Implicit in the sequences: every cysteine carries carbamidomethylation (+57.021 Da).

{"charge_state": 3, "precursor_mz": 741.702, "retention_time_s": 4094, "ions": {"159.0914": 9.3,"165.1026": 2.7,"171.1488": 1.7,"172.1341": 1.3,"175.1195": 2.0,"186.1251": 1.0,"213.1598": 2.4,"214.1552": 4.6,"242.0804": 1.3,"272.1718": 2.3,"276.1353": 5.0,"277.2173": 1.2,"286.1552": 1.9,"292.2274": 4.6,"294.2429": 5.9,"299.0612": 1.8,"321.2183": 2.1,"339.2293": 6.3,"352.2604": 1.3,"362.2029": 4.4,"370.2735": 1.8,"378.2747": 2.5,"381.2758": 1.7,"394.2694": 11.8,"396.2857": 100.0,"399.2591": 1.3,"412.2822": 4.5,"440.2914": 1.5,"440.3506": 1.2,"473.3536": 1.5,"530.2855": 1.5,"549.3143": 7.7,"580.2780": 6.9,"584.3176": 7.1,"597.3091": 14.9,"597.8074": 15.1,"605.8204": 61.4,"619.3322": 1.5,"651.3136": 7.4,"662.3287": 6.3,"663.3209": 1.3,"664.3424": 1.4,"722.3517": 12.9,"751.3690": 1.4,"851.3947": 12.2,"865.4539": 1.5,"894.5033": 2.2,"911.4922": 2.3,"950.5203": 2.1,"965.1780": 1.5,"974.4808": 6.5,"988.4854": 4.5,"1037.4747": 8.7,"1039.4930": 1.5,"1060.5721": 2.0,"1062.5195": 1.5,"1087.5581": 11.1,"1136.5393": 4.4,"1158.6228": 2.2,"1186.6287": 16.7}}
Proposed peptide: FQDGAIREAVVWEAASMSQK
Certainty: very likely, 90%
Modifications: none
Intensity explained: 27%
Protein's organism: Homo sapiens
Measured neutral mass: 2222.084 Da
Order not shown by the fragments: F1-Q2, D3-A9, S16-M17, S18-K20
What each peak is: {"159.09": "Imm-W", "276.14": "b_2", "362.20": "y_3", "580.28": "y_5", "651.31": "y_6", "722.35": "y_7", "751.37": "b_13^2", "851.39": "y_8", "974.48": "y_18^2", "988.49": "b_9", "1037.47": "y_9", "1087.56": "b_10", "1136.54": "y_10", "1158.62": "a_11", "1186.63": "b_11"}

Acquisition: Origin (species): Homo sapiens. Experimental condition: strain: U2OS; treatment: untreated; time: 0 h; extract: His10-SUMO-2 conjugate purification (denaturing). Peptides were generated by digestion with trypsin. Fragmentation | HCD.